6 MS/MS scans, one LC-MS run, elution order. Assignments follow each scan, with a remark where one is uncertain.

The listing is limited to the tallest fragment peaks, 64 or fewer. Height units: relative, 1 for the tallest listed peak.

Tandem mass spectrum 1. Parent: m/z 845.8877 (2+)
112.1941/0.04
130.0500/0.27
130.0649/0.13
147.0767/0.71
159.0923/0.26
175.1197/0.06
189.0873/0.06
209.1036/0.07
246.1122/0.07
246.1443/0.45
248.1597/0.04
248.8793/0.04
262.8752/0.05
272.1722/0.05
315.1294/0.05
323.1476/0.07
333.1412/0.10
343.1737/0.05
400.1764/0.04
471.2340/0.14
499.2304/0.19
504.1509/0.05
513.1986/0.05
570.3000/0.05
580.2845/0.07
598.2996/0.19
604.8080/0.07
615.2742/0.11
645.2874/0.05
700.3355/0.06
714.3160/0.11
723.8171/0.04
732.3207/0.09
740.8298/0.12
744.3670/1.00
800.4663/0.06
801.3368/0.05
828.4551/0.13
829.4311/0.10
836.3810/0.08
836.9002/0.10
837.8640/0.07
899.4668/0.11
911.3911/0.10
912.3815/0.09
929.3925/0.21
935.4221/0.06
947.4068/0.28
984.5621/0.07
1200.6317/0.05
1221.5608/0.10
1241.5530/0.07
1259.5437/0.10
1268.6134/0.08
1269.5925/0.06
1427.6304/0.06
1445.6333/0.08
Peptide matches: {"STGSPSSQSQPGTGWVQ": 0.99}
Assigned peaks:
112.1941/0.04 [?]
130.0500/0.27 [y1-NH3]
130.0649/0.13 [?]
147.0767/0.71 [y1]
159.0923/0.26 [imm W]
175.1197/0.06 [?]
189.0873/0.06 [b2]
209.1036/0.07 [?]
246.1122/0.07 [b3]
246.1443/0.45 [y2]
248.1597/0.04 [?]
248.8793/0.04 [?]
262.8752/0.05 [?]
272.1722/0.05 [?]
315.1294/0.05 [b4-H2O]
323.1476/0.07 [?]
333.1412/0.10 [b4]
343.1737/0.05 [?]
400.1764/0.04 [?]
471.2340/0.14 [y4-H2O]
499.2304/0.19 [internal PGTGW]
504.1509/0.05 [?]
513.1986/0.05 [?]
570.3000/0.05 [?]
580.2845/0.07 [?]
598.2996/0.19 [internal PGTGWV]
604.8080/0.07 [?]
615.2742/0.11 [internal PSSQSQ]
645.2874/0.05 [?]
700.3355/0.06 [?]
714.3160/0.11 [b8-H2O]
723.8171/0.04 [?]
732.3207/0.09 [b8]
740.8298/0.12 [?]
744.3670/1.00 [y7]
800.4663/0.06 [?]
801.3368/0.05 [b9-H2O]
828.4551/0.13 [?]
829.4311/0.10 [?]
836.3810/0.08 [?]
836.9002/0.10 [?]
837.8640/0.07 [?]
899.4668/0.11 [?]
911.3911/0.10 [?]
912.3815/0.09 [?]
929.3925/0.21 [b10-H2O]
935.4221/0.06 [?]
947.4068/0.28 [b10]
984.5621/0.07 [?]
1200.6317/0.05 [?]
1221.5608/0.10 [?]
1241.5530/0.07 [b14-H2O]
1259.5437/0.10 [b14]
1268.6134/0.08 [?]
1269.5925/0.06 [?]
1427.6304/0.06 [b15-H2O]
1445.6333/0.08 [b15]

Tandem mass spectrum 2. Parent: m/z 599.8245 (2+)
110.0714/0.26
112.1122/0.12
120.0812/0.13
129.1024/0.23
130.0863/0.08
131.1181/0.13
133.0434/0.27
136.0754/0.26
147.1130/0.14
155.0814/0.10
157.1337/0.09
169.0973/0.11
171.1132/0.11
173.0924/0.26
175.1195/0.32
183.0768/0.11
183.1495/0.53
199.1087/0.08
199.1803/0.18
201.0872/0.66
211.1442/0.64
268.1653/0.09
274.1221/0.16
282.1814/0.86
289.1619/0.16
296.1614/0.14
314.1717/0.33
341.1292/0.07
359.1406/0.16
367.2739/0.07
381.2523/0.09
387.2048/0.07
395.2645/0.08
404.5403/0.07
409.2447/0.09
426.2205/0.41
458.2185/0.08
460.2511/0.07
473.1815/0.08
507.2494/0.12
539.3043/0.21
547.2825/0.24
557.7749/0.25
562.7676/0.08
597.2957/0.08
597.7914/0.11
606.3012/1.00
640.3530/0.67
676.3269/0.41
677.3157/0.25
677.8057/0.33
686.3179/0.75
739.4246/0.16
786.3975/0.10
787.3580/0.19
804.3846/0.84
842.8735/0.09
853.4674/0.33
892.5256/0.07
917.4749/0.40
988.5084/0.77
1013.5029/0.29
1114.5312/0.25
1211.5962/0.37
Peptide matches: {"[Delta:H(2)C(2)]-LAAIQESGVER": 0.85}
Assigned peaks:
110.0714/0.26 [?]
112.1122/0.12 [a1]
120.0812/0.13 [?]
129.1024/0.23 [?]
130.0863/0.08 [?]
131.1181/0.13 [?]
133.0434/0.27 [?]
136.0754/0.26 [?]
147.1130/0.14 [?]
155.0814/0.10 [?]
157.1337/0.09 [?]
169.0973/0.11 [?]
171.1132/0.11 [?]
173.0924/0.26 [?]
175.1195/0.32 [y1]
183.0768/0.11 [?]
183.1495/0.53 [a2]
199.1087/0.08 [?]
199.1803/0.18 [?]
201.0872/0.66 [?]
211.1442/0.64 [b2]
268.1653/0.09 [?]
274.1221/0.16 [?]
282.1814/0.86 [b3]
289.1619/0.16 [?]
296.1614/0.14 [?]
314.1717/0.33 [?]
341.1292/0.07 [?]
359.1406/0.16 [?]
367.2739/0.07 [?]
381.2523/0.09 [?]
387.2048/0.07 [?]
395.2645/0.08 [b4]
404.5403/0.07 [?]
409.2447/0.09 [?]
426.2205/0.41 [?]
458.2185/0.08 [?]
460.2511/0.07 [y4]
473.1815/0.08 [?]
507.2494/0.12 [?]
539.3043/0.21 [?]
547.2825/0.24 [y5]
557.7749/0.25 [?]
562.7676/0.08 [?]
597.2957/0.08 [?]
597.7914/0.11 [?]
606.3012/1.00 [?]
640.3530/0.67 [?]
676.3269/0.41 [y6]
677.3157/0.25 [?]
677.8057/0.33 [?]
686.3179/0.75 [?]
739.4246/0.16 [?]
786.3975/0.10 [?]
787.3580/0.19 [y7-NH3]
804.3846/0.84 [y7]
842.8735/0.09 [?]
853.4674/0.33 [?]
892.5256/0.07 [?]
917.4749/0.40 [y8]
988.5084/0.77 [y9]
1013.5029/0.29 [?]
1114.5312/0.25 [?]
1211.5962/0.37 [?]

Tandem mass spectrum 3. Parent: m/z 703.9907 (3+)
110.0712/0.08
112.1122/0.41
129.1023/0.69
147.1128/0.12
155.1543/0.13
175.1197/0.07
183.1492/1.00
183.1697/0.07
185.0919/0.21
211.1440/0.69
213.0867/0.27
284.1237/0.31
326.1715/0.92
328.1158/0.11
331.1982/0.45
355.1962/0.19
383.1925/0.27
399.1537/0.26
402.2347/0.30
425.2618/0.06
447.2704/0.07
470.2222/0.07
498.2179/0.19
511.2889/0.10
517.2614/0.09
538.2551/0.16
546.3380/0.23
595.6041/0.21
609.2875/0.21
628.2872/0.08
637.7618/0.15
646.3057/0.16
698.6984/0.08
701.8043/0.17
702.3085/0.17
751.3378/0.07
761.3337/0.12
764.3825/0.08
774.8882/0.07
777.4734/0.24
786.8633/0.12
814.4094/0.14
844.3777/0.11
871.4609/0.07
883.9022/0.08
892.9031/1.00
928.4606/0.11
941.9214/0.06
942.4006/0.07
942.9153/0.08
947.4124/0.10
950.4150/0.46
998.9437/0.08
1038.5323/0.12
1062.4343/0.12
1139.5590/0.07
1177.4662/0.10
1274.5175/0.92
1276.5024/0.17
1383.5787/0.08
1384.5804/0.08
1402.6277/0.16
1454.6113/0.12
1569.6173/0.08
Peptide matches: {"[Delta:H(2)C(2)]-IADPDAVKPDDWDEDAPSK": 0.80}
Assigned peaks:
110.0712/0.08 [?]
112.1122/0.41 [a1]
129.1023/0.69 [y1-H2O]
147.1128/0.12 [y1]
155.1543/0.13 [?]
175.1197/0.07 [?]
183.1492/1.00 [a2]
183.1697/0.07 [?]
185.0919/0.21 [internal PS]
211.1440/0.69 [b2]
213.0867/0.27 [internal DP]
284.1237/0.31 [internal ADP]
326.1715/0.92 [b3]
328.1158/0.11 [internal DPD]
331.1982/0.45 [y3]
355.1962/0.19 [?]
383.1925/0.27 [internal PDAV]
399.1537/0.26 [internal ADPD]
402.2347/0.30 [y4]
425.2618/0.06 [?]
447.2704/0.07 [?]
470.2222/0.07 [?]
498.2179/0.19 [?]
511.2889/0.10 [internal PDAVK]
517.2614/0.09 [y5]
538.2551/0.16 [b5]
546.3380/0.23 [?]
595.6041/0.21 [y16³⁺]
609.2875/0.21 [b6]
628.2872/0.08 [?]
637.7618/0.15 [y11²⁺]
646.3057/0.16 [y6]
698.6984/0.08 [?]
701.8043/0.17 [y12²⁺]
702.3085/0.17 [y12²⁺ iso1]
751.3378/0.07 [y13²⁺]
761.3337/0.12 [y7]
764.3825/0.08 [?]
774.8882/0.07 [?]
777.4734/0.24 [?]
786.8633/0.12 [y14²⁺]
814.4094/0.14 [?]
844.3777/0.11 [y15²⁺]
871.4609/0.07 [?]
883.9022/0.08 [y16-H2O²⁺]
892.9031/1.00 [y16²⁺]
928.4606/0.11 [?]
941.9214/0.06 [?]
942.4006/0.07 [?]
942.9153/0.08 [?]
947.4124/0.10 [y8]
950.4150/0.46 [y17²⁺]
998.9437/0.08 [?]
1038.5323/0.12 [?]
1062.4343/0.12 [y9]
1139.5590/0.07 [?]
1177.4662/0.10 [y10]
1274.5175/0.92 [y11]
1276.5024/0.17 [?]
1383.5787/0.08 [?]
1384.5804/0.08 [?]
1402.6277/0.16 [?]
1454.6113/0.12 [?]
1569.6173/0.08 [?]

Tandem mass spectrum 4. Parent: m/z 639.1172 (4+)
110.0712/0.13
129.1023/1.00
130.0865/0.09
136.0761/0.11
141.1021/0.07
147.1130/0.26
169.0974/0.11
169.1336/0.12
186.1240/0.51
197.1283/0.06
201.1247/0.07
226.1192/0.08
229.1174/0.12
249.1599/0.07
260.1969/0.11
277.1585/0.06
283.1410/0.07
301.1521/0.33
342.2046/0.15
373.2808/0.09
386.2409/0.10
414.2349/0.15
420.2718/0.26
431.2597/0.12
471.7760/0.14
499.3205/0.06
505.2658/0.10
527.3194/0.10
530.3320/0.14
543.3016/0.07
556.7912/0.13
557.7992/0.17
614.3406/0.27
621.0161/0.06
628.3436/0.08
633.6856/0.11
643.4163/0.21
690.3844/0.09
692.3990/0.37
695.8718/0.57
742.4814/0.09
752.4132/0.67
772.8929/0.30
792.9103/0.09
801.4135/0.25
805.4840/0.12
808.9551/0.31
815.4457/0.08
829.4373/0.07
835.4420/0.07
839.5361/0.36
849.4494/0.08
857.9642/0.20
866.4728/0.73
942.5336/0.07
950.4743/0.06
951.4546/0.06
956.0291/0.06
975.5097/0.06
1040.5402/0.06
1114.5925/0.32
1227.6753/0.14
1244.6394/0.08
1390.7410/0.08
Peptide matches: {"N[Deamidated]ELHNLLDKPQLQGIPVLVLGNK": 0.60, "NELHN[Deamidated]LLDKPQLQGIPVLVLGNK": 0.30}
The doubt is over which residue is modified.
Assigned peaks under the best match:
110.0712/0.13 [imm H]
129.1023/1.00 [y1-H2O]
130.0865/0.09 [y1-NH3]
136.0761/0.11 [?]
141.1021/0.07 [?]
147.1130/0.26 [y1]
169.0974/0.11 [?]
169.1336/0.12 [?]
186.1240/0.51 [?]
197.1283/0.06 [?]
201.1247/0.07 [?]
226.1192/0.08 [?]
229.1174/0.12 [?]
249.1599/0.07 [?]
260.1969/0.11 [?]
277.1585/0.06 [?]
283.1410/0.07 [?]
301.1521/0.33 [y3-NH3]
342.2046/0.15 [internal LLD]
373.2808/0.09 [?]
386.2409/0.10 [?]
414.2349/0.15 [y4-NH3]
420.2718/0.26 [y8²⁺]
431.2597/0.12 [y4]
471.7760/0.14 [?]
499.3205/0.06 [?]
505.2658/0.10 [?]
527.3194/0.10 [?]
530.3320/0.14 [y5]
543.3016/0.07 [?]
556.7912/0.13 [?]
557.7992/0.17 [?]
614.3406/0.27 [?]
621.0161/0.06 [?]
628.3436/0.08 [?]
633.6856/0.11 [?]
643.4163/0.21 [y6]
690.3844/0.09 [?]
692.3990/0.37 [?]
695.8718/0.57 [?]
742.4814/0.09 [y7]
752.4132/0.67 [?]
772.8929/0.30 [b13²⁺]
792.9103/0.09 [b14-NH3²⁺]
801.4135/0.25 [b14²⁺]
805.4840/0.12 [?]
808.9551/0.31 [?]
815.4457/0.08 [?]
829.4373/0.07 [?]
835.4420/0.07 [b7]
839.5361/0.36 [y8]
849.4494/0.08 [b15-NH3²⁺]
857.9642/0.20 [b15²⁺]
866.4728/0.73 [?]
942.5336/0.07 [?]
950.4743/0.06 [b8]
951.4546/0.06 [?]
956.0291/0.06 [b17²⁺]
975.5097/0.06 [?]
1040.5402/0.06 [?]
1114.5925/0.32 [?]
1227.6753/0.14 [?]
1244.6394/0.08 [?]
1390.7410/0.08 [?]

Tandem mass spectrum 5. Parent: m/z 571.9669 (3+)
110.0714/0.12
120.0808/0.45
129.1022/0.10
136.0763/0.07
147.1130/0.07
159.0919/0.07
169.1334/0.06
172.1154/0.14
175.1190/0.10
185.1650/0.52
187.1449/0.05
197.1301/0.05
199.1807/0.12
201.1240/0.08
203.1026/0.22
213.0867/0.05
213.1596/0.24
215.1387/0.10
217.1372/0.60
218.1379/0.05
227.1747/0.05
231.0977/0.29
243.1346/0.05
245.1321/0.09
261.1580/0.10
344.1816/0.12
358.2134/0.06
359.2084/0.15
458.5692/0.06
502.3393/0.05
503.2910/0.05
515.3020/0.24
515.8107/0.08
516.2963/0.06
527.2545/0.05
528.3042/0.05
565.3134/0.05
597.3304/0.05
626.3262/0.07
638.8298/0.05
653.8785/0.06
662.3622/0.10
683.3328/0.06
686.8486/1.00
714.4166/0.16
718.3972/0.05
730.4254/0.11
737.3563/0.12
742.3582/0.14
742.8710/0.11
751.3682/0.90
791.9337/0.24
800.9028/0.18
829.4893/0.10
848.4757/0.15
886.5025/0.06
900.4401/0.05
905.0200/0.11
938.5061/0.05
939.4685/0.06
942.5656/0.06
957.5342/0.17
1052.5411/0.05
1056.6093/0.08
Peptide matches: {"LVEPVTDYLFGVPSR and a sodium ion in place of a proton (+21.982 Da), position not fixed by the fragments": 0.90}
Assigned peaks:
110.0714/0.12 [?]
120.0808/0.45 [imm F]
129.1022/0.10 [?]
136.0763/0.07 [imm Y]
147.1130/0.07 [?]
159.0919/0.07 [?]
169.1334/0.06 [internal PV-CO]
172.1154/0.14 [?]
175.1190/0.10 [y1]
185.1650/0.52 [a2]
187.1449/0.05 [?]
197.1301/0.05 [internal PV]
199.1807/0.12 [?]
201.1240/0.08 [internal VT]
203.1026/0.22 [?]
213.0867/0.05 [?]
213.1596/0.24 [b2]
215.1387/0.10 [?]
217.1372/0.60 [?]
218.1379/0.05 [?]
227.1747/0.05 [?]
231.0977/0.29 [?]
243.1346/0.05 [?]
245.1321/0.09 [?]
261.1580/0.10 [internal LF]
344.1816/0.12 [?]
358.2134/0.06 [?]
359.2084/0.15 [?]
458.5692/0.06 [?]
502.3393/0.05 [?]
503.2910/0.05 [?]
515.3020/0.24 [?]
515.8107/0.08 [?]
516.2963/0.06 [?]
527.2545/0.05 [?]
528.3042/0.05 [?]
565.3134/0.05 [?]
597.3304/0.05 [?]
626.3262/0.07 [?]
638.8298/0.05 [?]
653.8785/0.06 [?]
662.3622/0.10 [y6]
683.3328/0.06 [?]
686.8486/1.00 [y12²⁺]
714.4166/0.16 [?]
718.3972/0.05 [?]
730.4254/0.11 [?]
737.3563/0.12 [?]
742.3582/0.14 [y13-H2O²⁺]
742.8710/0.11 [?]
751.3682/0.90 [y13²⁺]
791.9337/0.24 [?]
800.9028/0.18 [y14²⁺]
829.4893/0.10 [?]
848.4757/0.15 [?]
886.5025/0.06 [?]
900.4401/0.05 [?]
905.0200/0.11 [?]
938.5061/0.05 [y8]
939.4685/0.06 [?]
942.5656/0.06 [?]
957.5342/0.17 [?]
1052.5411/0.05 [?]
1056.6093/0.08 [?]

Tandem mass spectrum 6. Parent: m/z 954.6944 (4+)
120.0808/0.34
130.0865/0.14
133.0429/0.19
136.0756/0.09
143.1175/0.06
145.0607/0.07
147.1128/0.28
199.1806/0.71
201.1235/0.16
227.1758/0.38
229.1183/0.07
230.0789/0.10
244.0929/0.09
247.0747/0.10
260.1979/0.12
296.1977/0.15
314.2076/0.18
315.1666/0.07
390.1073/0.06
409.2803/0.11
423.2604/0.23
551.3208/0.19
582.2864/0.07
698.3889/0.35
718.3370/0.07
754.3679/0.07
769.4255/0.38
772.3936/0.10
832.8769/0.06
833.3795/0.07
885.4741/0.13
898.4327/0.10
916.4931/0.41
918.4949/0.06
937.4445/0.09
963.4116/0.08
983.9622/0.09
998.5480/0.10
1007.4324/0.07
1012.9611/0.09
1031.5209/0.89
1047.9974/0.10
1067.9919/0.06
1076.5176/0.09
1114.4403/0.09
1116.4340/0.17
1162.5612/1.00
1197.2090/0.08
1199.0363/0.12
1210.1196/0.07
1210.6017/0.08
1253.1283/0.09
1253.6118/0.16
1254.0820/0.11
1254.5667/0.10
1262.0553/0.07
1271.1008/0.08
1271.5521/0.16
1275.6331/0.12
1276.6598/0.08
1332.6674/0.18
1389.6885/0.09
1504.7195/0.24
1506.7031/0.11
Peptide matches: {"LISLSEQNLVDC[Carbamidomethyl]SHAQGNQGC[Carbamidomethyl]N[Deamidated]GGLMDFAFQYIK": 0.98}
Assigned peaks:
120.0808/0.34 [imm F]
130.0865/0.14 [y1-NH3]
133.0429/0.19 [imm C(cam)]
136.0756/0.09 [imm Y]
143.1175/0.06 [?]
145.0607/0.07 [?]
147.1128/0.28 [y1]
199.1806/0.71 [a2]
201.1235/0.16 [internal IS]
227.1758/0.38 [b2]
229.1183/0.07 [?]
230.0789/0.10 [internal N[Deamidated]GG]
244.0929/0.09 [?]
247.0747/0.10 [internal MD]
260.1979/0.12 [y2]
296.1977/0.15 [b3-H2O]
314.2076/0.18 [b3]
315.1666/0.07 [?]
390.1073/0.06 [internal GC[Carbamidomethyl]N[Deamidated]G]
409.2803/0.11 [b4-H2O]
423.2604/0.23 [y3]
551.3208/0.19 [y4]
582.2864/0.07 [?]
698.3889/0.35 [y5]
718.3370/0.07 [?]
754.3679/0.07 [?]
769.4255/0.38 [y6]
772.3936/0.10 [?]
832.8769/0.06 [y14²⁺]
833.3795/0.07 [y14²⁺ iso1]
885.4741/0.13 [b8]
898.4327/0.10 [b16²⁺]
916.4931/0.41 [y7]
918.4949/0.06 [?]
937.4445/0.09 [?]
963.4116/0.08 [?]
983.9622/0.09 [b18²⁺]
998.5480/0.10 [b9]
1007.4324/0.07 [?]
1012.9611/0.09 [?]
1031.5209/0.89 [y8]
1047.9974/0.10 [b19²⁺]
1067.9919/0.06 [b20-NH3²⁺]
1076.5176/0.09 [b20²⁺]
1114.4403/0.09 [?]
1116.4340/0.17 [?]
1162.5612/1.00 [y9]
1197.2090/0.08 [y32³⁺]
1199.0363/0.12 [?]
1210.1196/0.07 [?]
1210.6017/0.08 [?]
1253.1283/0.09 [?]
1253.6118/0.16 [?]
1254.0820/0.11 [?]
1254.5667/0.10 [?]
1262.0553/0.07 [b24-H2O²⁺]
1271.1008/0.08 [?]
1271.5521/0.16 [?]
1275.6331/0.12 [?]
1276.6598/0.08 [?]
1332.6674/0.18 [y11]
1389.6885/0.09 [y12]
1504.7195/0.24 [y13]
1506.7031/0.11 [?]

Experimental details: Sampled organism(s): Mus musculus. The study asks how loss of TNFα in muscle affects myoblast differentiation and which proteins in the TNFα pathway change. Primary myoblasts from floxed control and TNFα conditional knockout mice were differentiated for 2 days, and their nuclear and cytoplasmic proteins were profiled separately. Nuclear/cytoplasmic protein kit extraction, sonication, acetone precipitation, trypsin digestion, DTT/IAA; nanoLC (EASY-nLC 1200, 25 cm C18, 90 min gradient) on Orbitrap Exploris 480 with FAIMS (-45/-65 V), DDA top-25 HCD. Sample details: material: primary myoblasts; genotype: floxed control (Tnf flox); time: 2 days differentiation; extract: cytoplasmic protein fraction. Protease for the digest: trypsin. The measurements used Orbitrap Exploris 480 as the mass spectrometer and HCD for fragmentation.